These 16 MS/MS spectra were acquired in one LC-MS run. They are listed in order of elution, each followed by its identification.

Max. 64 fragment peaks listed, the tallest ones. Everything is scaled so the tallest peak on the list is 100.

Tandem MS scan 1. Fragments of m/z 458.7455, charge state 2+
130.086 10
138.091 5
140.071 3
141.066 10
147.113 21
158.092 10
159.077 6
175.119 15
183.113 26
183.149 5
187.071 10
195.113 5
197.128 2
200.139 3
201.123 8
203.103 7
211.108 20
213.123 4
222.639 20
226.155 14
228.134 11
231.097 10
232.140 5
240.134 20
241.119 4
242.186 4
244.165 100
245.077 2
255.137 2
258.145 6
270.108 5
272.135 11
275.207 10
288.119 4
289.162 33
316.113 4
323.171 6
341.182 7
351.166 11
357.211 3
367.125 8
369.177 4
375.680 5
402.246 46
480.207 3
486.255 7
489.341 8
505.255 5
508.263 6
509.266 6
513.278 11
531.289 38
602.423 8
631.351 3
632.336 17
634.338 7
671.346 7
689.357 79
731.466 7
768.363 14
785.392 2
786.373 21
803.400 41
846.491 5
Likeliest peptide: LNGTEIGGR [99%]
Monoisotopic mass: 915.4774 Da
Error: -1.0 ppm
Source protein: Small ribosomal subunit protein cS22 (KK1_040992, A0A151R5F2)
Protein's organism: Cajanus cajan
Assignments: 175.119: y1; 232.140: y2; 289.162: y3; 402.246: y4; 531.289: y5; 632.336: y6; 689.357: y7; 803.400: y8; 228.134: b2; 158.092: y1-NH3; 272.135: y3-NH3; 513.278: y5-H2O; 671.346: y7-H2O; 785.392: y8-H2O; 786.373: y8-NH3; 211.108: b2-NH3; 369.177: b4-NH3; 200.139: a2; 141.066: int GT-H2O; 159.077: int GT; 203.103: int TE-CO; 231.097: int TE; 270.108: int GTE-H2O; 288.119: int GTE

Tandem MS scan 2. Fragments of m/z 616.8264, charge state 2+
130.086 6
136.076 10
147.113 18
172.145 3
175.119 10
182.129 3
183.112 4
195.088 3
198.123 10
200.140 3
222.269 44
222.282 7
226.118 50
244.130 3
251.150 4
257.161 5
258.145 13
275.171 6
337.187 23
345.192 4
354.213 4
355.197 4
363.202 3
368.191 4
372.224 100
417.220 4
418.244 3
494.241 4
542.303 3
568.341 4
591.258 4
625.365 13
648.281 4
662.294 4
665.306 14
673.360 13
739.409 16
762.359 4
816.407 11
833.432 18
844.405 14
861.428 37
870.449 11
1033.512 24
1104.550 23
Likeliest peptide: KAYMNGPVPQK [99%]
Monoisotopic mass: 1231.6383 Da
Error: -0.1 ppm
Source protein: Inactive purple acid phosphatase 29 (KK1_011301, A0A151TYG9)
Protein's organism: Cajanus cajan
Assignments: 147.113: y1; 275.171: y2; 372.224: y3; 568.341: y5; 625.365: y6; 739.409: y7; 870.449: y8; 1033.512: y9; 1104.550: y10; 200.140: b2; 363.202: b3; 494.241: b4; 665.306: b6; 762.359: b7; 861.428: b8; 130.086: y1-NH3; 257.161: y2-H2O; 258.145: y2-NH3; 354.213: y3-H2O; 355.197: y3-NH3; 182.129: b2-H2O; 183.112: b2-NH3; 345.192: b3-H2O; 591.258: b5-NH3; 648.281: b6-NH3; 844.405: b8-NH3; 172.145: a2; 833.432: a8; 198.123: int PQ-CO; 226.118: int PQ; 368.191: int NGPV; 136.076: Y immonium

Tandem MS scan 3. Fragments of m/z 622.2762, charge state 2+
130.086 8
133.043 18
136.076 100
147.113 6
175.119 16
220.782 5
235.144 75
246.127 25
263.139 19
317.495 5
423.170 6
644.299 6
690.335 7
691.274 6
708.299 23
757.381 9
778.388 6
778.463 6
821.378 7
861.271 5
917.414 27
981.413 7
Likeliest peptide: YVC(+57.02)LGNM(+15.99)NKE [90%]
Monoisotopic mass: 1242.5373 Da
Error: +0.4 ppm
Source protein: Succinate-semialdehyde dehydrogenase (KK1_014481, A0A151SW95)
Protein's organism: Cajanus cajan
Assignments: 708.299: y6; 821.378: y7; 981.413: y8; 263.139: b2; 423.170: b3; 644.299: y6-CH4SO; 691.274: y6-NH3; 757.381: y7-CH4SO; 917.414: y8-CH4SO; 235.144: a2; 133.043: C(cam) immonium; 136.076: Y immonium

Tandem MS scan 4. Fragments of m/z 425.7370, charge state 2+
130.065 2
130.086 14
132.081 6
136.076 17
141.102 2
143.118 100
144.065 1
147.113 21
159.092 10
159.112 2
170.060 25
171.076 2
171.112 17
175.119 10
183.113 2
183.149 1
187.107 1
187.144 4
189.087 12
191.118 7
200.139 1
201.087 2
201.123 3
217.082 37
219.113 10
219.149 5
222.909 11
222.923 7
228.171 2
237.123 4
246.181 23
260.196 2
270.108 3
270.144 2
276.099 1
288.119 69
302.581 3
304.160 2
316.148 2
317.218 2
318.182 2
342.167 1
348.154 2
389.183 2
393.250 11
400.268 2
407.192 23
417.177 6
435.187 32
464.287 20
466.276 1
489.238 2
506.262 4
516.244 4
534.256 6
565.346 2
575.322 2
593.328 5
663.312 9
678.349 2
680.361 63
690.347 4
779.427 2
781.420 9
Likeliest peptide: AVSEAFVK [99%]
Monoisotopic mass: 849.4596 Da
Error: -0.2 ppm
Source protein: Basic 7S globulin (KK1_007338, A0A151U5Z8)
Protein's organism: Cajanus cajan
Assignments: 147.113: y1; 246.181: y2; 393.250: y3; 464.287: y4; 593.328: y5; 680.361: y6; 779.427: y7; 171.112: b2; 130.086: y1-NH3; 228.171: y2-H2O; 575.322: y5-H2O; 143.118: a2; 159.112: int VS-CO; 187.107: int VS; 189.087: int SE-CO; 191.118: int AF-CO; 201.087: int EA; 217.082: int SE; 219.113: int AF; 270.108: int SEA-H2O; 288.119: int SEA; 316.148: int VSE; 318.182: int AFV; 348.154: int EAF; 435.187: int SEAF

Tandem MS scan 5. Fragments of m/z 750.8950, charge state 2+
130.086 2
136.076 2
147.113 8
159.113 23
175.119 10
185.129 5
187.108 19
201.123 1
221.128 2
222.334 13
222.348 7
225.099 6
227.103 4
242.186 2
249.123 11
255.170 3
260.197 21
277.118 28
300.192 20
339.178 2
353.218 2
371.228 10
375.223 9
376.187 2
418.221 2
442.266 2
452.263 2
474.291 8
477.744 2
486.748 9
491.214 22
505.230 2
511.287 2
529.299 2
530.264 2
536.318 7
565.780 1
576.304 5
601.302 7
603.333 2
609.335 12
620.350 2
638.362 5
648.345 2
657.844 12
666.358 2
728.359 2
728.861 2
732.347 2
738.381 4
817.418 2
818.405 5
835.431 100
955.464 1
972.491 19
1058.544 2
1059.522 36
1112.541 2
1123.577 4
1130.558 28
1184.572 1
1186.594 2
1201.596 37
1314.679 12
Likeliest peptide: SVIAASHPEFSSIR [99%]
Monoisotopic mass: 1499.7732 Da
Error: +1.5 ppm
Source protein: Ubiquitin carboxyl-terminal hydrolase (KK1_044075, A0A151QXE0)
Protein's organism: Cajanus cajan
Assignments: 175.119: y1; 609.335: y5; 738.381: y6; 835.431: y7; 418.221: y7++; 972.491: y8; 486.748: y8++; 1059.522: y9; 530.264: y9++; 1130.558: y10; 565.780: y10++; 1201.596: y11; 601.302: y11++; 1314.679: y12; 657.844: y12++; 187.108: b2; 300.192: b3; 371.228: b4; 442.266: b5; 529.299: b6; 666.358: b7; 817.418: y7-H2O; 818.405: y7-NH3; 955.464: y8-NH3; 477.744: y8-H2O++; 1112.541: y10-H2O; 1184.572: y11-NH3; 353.218: b4-H2O; 511.287: b6-H2O; 648.345: b7-H2O; 159.113: a2; 638.362: a7; 185.129: int IA; 201.123: int SI; 225.099: int SH; 227.103: int PE; 249.123: int EF-CO; 277.118: int EF

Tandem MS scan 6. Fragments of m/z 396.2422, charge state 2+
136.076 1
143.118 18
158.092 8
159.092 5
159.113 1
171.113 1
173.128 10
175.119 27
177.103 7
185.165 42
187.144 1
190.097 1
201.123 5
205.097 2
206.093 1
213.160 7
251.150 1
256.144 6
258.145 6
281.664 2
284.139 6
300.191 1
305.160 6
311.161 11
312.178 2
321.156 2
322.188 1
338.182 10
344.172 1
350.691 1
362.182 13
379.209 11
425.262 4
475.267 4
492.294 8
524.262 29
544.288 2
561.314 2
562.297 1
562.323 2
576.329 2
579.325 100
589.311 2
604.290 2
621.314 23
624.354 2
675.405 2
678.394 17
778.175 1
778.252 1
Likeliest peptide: LVSLGFR [99%]
Monoisotopic mass: 790.4701 Da
Error: -0.3 ppm
Assignments: 175.119: y1; 322.188: y2; 379.209: y3; 492.294: y4; 579.325: y5; 678.394: y6; 213.160: b2; 300.191: b3; 158.092: y1-NH3; 305.160: y2-NH3; 362.182: y3-NH3; 475.267: y4-NH3; 561.314: y5-H2O; 562.297: y5-NH3; 185.165: a2; 143.118: int LG-CO; 171.113: int LG; 173.128: int SL-CO; 177.103: int GF-CO; 201.123: int SL; 205.097: int GF; 258.145: int SLG

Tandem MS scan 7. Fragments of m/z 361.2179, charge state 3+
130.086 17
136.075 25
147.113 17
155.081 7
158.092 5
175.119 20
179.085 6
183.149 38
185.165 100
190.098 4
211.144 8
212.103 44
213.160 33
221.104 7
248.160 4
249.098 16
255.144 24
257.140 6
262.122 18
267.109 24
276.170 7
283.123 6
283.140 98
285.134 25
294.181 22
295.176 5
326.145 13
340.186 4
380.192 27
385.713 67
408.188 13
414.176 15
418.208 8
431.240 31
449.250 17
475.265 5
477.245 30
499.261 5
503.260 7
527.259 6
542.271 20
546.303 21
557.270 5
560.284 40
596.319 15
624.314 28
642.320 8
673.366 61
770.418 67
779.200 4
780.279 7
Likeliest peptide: VLVPLEHFK [99%]
Monoisotopic mass: 1080.6332 Da
Error: -1.2 ppm
Source protein: Trafficking protein particle complex subunit 9 (KK1_031607, A0A151RW54)
Protein's organism: Cajanus cajan
Assignments: 147.113: y1; 294.181: y2; 431.240: y3; 560.284: y4; 673.366: y5; 770.418: y6; 385.713: y6++; 213.160: b2; 130.086: y1-NH3; 276.170: y2-H2O; 542.271: y4-H2O; 185.165: a2; 183.149: int PL-CO; 211.144: int PL; 249.098: int EH-H2O; 257.140: int HF-CO; 267.109: int EH; 285.134: int HF; 340.186: int PLE; 380.192: int LEH; 414.176: int EHF; 477.245: int PLEH; 527.259: int LEHF; 624.314: int PLEHF

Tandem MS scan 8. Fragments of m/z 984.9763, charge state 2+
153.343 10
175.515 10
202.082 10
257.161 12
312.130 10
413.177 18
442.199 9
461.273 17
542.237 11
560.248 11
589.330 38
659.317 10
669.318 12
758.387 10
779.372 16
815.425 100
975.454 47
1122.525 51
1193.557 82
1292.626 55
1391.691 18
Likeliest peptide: FTGSGGAVVAFC(+57.02)PEGASQVK [90%]
Monoisotopic mass: 1967.9411 Da
Error: -1.6 ppm
Source protein: glucuronokinase (KK1_034535, A0A151RND7)
Protein's organism: Cajanus cajan
Assignments: 461.273: y4; 589.330: y6; 815.425: y8; 975.454: y9; 1122.525: y10; 1193.557: y11; 1292.626: y12; 1391.691: y13; 560.248: b7-H2O; 659.317: b8-H2O; 758.387: b9-H2O; 202.082: int GSG

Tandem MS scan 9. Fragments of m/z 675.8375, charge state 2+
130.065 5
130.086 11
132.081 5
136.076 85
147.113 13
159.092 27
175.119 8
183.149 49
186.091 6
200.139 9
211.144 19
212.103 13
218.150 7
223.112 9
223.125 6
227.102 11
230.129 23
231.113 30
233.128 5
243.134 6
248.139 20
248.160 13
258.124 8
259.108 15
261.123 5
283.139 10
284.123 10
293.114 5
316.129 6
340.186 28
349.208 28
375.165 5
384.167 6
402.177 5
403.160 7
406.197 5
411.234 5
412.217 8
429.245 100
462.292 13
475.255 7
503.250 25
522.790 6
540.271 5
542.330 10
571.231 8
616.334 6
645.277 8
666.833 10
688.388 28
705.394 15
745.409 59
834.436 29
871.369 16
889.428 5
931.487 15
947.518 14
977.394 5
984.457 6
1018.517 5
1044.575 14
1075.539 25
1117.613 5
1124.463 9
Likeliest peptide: QFGSWGPEITTK [99%]
Monoisotopic mass: 1349.6616 Da
Error: -0.8 ppm
Source protein: Peptidyl-prolyl cis-trans isomerase (KK1_005863, A0A151U1S6)
Protein's organism: Cajanus cajan
Assignments: 147.113: y1; 248.160: y2; 349.208: y3; 462.292: y4; 688.388: y6; 745.409: y7; 931.487: y8; 1018.517: y9; 1075.539: y10; 130.086: y1-NH3; 258.124: b2-H2O; 259.108: b2-NH3; 316.129: b3-NH3; 402.177: b4-H2O; 403.160: b4-NH3; 645.277: b6-H2O; 871.369: b8-H2O; 984.457: b9-H2O; 248.139: a2; 666.833: prec-H2O++; 284.123: int GPE; 340.186: int PEI; 159.092: W immonium

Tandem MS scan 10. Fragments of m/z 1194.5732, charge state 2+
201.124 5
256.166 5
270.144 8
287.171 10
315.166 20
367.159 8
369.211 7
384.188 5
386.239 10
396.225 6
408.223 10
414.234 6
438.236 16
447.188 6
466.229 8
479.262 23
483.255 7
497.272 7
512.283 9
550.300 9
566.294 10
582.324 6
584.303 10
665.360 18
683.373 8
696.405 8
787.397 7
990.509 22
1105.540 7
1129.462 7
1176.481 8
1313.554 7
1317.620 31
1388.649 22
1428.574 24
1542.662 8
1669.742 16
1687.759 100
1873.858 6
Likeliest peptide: GTGVVTSVPSDAPDDYMALHDLK [90%]
Monoisotopic mass: 2387.1315 Da
Error: +0.1 ppm
Source protein: leucine--tRNA ligase (KK1_013476, A0A151TJE3)
Protein's organism: Cajanus cajan
Assignments: 512.283: y4; 696.405: y6; 990.509: y8; 1105.540: y9; 1317.620: y11; 1388.649: y12; 1687.759: y15; 1873.858: y17; 315.166: b4; 414.234: b5; 1669.742: y15-H2O; 396.225: b5-H2O; 497.272: b6-H2O; 584.303: b7-H2O; 683.373: b8-H2O; 287.171: a4; 386.239: a5; 201.124: int VT; 256.166: int GVV; 479.262: int LHDL

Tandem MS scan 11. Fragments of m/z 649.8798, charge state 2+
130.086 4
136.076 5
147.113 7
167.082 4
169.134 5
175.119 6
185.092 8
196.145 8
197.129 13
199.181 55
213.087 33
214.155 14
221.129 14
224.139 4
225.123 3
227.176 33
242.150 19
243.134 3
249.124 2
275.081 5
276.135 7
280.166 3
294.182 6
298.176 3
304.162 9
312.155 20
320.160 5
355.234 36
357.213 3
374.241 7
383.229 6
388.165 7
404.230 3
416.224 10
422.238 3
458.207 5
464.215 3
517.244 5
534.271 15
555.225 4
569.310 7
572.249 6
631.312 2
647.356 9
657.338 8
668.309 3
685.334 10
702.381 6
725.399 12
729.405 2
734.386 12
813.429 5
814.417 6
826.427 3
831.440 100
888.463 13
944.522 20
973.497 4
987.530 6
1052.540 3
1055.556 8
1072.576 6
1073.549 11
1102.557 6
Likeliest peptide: LLQLPSLC(+57.02)NLK [99%]
Monoisotopic mass: 1297.7428 Da
Error: +1.7 ppm
Source protein: GPI-anchored protein At1g27950 (KK1_019865, A0A151U8S6)
Protein's organism: Cajanus cajan
Assignments: 147.113: y1; 374.241: y3; 534.271: y4; 647.356: y5; 734.386: y6; 831.440: y7; 416.224: y7++; 944.522: y8; 1072.576: y9; 227.176: b2; 355.234: b3; 130.086: y1-NH3; 357.213: y3-NH3; 517.244: y4-NH3; 813.429: y7-H2O; 814.417: y7-NH3; 1055.556: y9-NH3; 199.181: a2; 167.082: int PS-H2O; 185.092: int PS; 214.155: int LQ-CO; 242.150: int LQ; 275.081: int C(+57.02)N; 280.166: int LPS-H2O; 298.176: int LPS; 388.165: int LC(+57.02)N; 458.207: int PSLC(+57.02); 572.249: int PSLC(+57.02)N; 685.334: int PSLC(+57.02)NL
Probable co-eluting peptide: VPDVYGVFQFK [z=2] - 197.129: b2; 294.182: y2; 312.155: b3; 422.238: y3; 569.310: y4; 631.312: b6; 725.399: y6; 888.463: y7; 987.530: y8; 1102.557: y9

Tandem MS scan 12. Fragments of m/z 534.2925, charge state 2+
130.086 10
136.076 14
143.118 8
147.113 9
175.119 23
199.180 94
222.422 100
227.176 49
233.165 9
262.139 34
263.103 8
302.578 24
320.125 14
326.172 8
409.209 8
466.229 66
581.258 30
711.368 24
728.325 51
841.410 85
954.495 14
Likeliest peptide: ILLFDGFDK [99%]
Monoisotopic mass: 1066.5699 Da
Error: +0.5 ppm
Source protein: peptidyl-tRNA hydrolase (KK1_016087, A0A151T3L0)
Protein's organism: Cajanus cajan
Assignments: 147.113: y1; 262.139: y2; 409.209: y3; 466.229: y4; 581.258: y5; 728.325: y6; 841.410: y7; 954.495: y8; 227.176: b2; 130.086: y1-NH3; 199.180: a2; 263.103: int FD; 320.125: int FDG

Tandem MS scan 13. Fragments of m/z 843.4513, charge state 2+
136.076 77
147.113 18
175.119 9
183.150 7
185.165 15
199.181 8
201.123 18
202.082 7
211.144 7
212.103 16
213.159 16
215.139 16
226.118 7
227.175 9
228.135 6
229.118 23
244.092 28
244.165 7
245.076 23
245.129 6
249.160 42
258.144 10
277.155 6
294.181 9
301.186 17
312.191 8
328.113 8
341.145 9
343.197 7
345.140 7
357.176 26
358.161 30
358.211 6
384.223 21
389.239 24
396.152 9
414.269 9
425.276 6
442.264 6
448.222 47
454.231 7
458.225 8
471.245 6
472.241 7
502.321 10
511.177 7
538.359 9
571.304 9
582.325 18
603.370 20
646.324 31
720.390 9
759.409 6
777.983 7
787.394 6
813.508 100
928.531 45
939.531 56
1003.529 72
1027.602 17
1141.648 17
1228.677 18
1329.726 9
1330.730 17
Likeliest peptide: IDQTSNVDPLTLLEK [99%]
Monoisotopic mass: 1684.8883 Da
Error: -0.2 ppm
Source protein: 4-(cytidine 5'-diphospho)-2-C-methyl-D-erythritol kinase (KK1_026872, A0A151S916)
Protein's organism: Cajanus cajan
Assignments: 147.113: y1; 389.239: y3; 502.321: y4; 603.370: y5; 813.508: y7; 928.531: y8; 1027.602: y9; 1141.648: y10; 1228.677: y11; 1329.726: y12; 229.118: b2; 357.176: b3; 458.225: b4; 258.144: y2-H2O; 720.390: y13-H2O++; 201.123: a2; 294.181: int PLT-H2O; 312.191: int PLT; 345.140: int DQT; 425.276: int PLTL; 538.359: int PLTLL

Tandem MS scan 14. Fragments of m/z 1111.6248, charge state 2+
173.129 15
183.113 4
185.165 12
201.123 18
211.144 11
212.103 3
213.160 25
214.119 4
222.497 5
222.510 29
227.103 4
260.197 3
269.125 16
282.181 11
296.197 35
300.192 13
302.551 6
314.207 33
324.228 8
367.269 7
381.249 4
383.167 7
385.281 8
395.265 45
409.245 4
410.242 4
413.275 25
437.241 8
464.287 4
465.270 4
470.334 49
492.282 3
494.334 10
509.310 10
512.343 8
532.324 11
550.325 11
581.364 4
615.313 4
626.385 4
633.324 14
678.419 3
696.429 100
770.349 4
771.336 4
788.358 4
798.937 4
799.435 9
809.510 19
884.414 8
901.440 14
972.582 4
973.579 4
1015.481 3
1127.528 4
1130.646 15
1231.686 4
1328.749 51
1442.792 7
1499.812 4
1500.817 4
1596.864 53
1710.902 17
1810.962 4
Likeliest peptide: LVTVVNPGNPTGTYIPEPLLK [99%]
Monoisotopic mass: 2221.2358 Da
Error: -0.3 ppm
Source protein: Aspartate aminotransferase (KK1_013742, A0A151SU34)
Protein's organism: Cajanus cajan
Assignments: 260.197: y2; 470.334: y4; 696.429: y6; 809.510: y7; 972.582: y8; 1130.646: y10; 1231.686: y11; 1328.749: y12; 1442.792: y13; 1499.812: y14; 1596.864: y15; 798.937: y15++; 1710.902: y16; 213.160: b2; 314.207: b3; 413.275: b4; 512.343: b5; 626.385: b6; 581.364: y5-H2O; 678.419: y6-H2O; 296.197: b3-H2O; 395.265: b4-H2O; 494.334: b5-H2O; 185.165: a2; 385.281: a4; 173.129: int VT-CO; 183.113: int VT-H2O; 201.123: int VT; 211.144: int IP; 212.103: int NP; 214.119: int VN; 227.103: int PE; 269.125: int NPG; 282.181: int VTV-H2O; 300.192: int VTV; 324.228: int PLL; 383.167: int NPGN; 410.242: int VVNP; 437.241: int IPEP; 550.325: int PEPLL; 633.324: int PTGTYI; 973.579: y8 M+1; 1500.817: y14 M+1

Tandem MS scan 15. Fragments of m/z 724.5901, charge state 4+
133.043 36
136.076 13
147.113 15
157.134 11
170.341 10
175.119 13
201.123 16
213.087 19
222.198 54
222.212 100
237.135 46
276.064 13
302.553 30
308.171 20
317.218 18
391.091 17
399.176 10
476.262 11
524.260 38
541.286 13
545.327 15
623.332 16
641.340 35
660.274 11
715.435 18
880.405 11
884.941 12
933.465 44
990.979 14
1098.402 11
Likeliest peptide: VHAFSVC(+57.02)DDPDYFHNFTQGLLDGLK [90%]
Monoisotopic mass: 2894.3334 Da
Error: -0.7 ppm
Source protein: 1-aminocyclopropane-1-carboxylate deaminase (KK1_023760, A0A151TK55)
Protein's organism: Cajanus cajan
Assignments: 147.113: y1; 317.218: y3; 545.327: y5; 715.435: y7; 237.135: b2; 308.171: b3; 641.340: b6; 524.260: b5-H2O; 623.332: b6-H2O; 391.091: int C(+57.02)DD; 399.176: int FHN; 660.274: int PDYFH; 133.043: C(cam) immonium; 136.076: Y immonium

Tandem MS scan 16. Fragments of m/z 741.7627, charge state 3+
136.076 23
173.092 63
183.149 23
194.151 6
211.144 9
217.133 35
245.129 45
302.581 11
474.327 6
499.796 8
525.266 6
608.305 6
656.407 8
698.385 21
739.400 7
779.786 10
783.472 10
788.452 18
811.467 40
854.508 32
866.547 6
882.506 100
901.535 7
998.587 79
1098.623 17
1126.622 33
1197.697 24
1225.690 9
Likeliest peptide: RLEIEGLAPFVPIDQATLLK [90%]
Monoisotopic mass: 2222.2675 Da
Error: -0.5 ppm
Source protein: isoleucine--tRNA ligase (KK1_021664, A0A151TLY3)
Protein's organism: Cajanus cajan
Assignments: 474.327: y4; 788.452: y7; 901.535: y8; 998.587: y9; 499.796: y9++; 698.385: b6; 811.467: b7; 882.506: b8; 1126.622: b10; 1225.690: b11; 783.472: a7; 854.508: a8; 1098.623: a10; 1197.697: a11; 173.092: int AT; 183.149: int PI-CO; 211.144: int PI; 217.133: int PF-CO; 245.129: int PF; 525.266: int PIDQA

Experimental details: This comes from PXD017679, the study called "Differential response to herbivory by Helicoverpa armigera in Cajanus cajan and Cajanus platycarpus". In terms of species, the sample is from Cajanus cajan. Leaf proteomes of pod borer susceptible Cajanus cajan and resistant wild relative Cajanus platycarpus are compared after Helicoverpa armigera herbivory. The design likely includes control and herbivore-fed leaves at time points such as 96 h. The digestion used trypsin. Acquisition was done on Q Exactive HF.